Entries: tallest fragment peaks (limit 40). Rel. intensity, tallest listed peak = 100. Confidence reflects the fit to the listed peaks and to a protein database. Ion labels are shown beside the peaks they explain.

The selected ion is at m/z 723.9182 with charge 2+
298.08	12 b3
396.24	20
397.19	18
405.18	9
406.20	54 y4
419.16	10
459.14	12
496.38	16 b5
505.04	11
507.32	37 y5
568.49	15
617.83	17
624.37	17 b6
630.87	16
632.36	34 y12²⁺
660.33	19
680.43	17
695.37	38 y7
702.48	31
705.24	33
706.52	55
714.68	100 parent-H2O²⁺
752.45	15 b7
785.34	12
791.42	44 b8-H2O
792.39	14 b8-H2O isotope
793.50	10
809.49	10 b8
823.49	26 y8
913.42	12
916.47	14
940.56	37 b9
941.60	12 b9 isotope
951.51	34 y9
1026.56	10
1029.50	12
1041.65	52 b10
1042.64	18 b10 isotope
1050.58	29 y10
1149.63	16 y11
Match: ALIVVQQGMTPSAK[Label:2H(4)] - very strong
Error: +0.3 ppm
Intensity explained: 63%
Cleavages seen: 9 of 13
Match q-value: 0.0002
Precursor neutral mass: 1445.822 Da
Order not fixed by the main ion series: A1-L2, P11-K14

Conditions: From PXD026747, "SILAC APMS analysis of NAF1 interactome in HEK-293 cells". organism=Homo sapiens. Conditions of this sample: strain: Flp-In T-REx 293; material: cells; time: 3 h induction. The proteins underwent trypsin digestion. Source instrument: LTQ Orbitrap Elite. Fragment masses are of low resolution, good to about 0.5 m/z.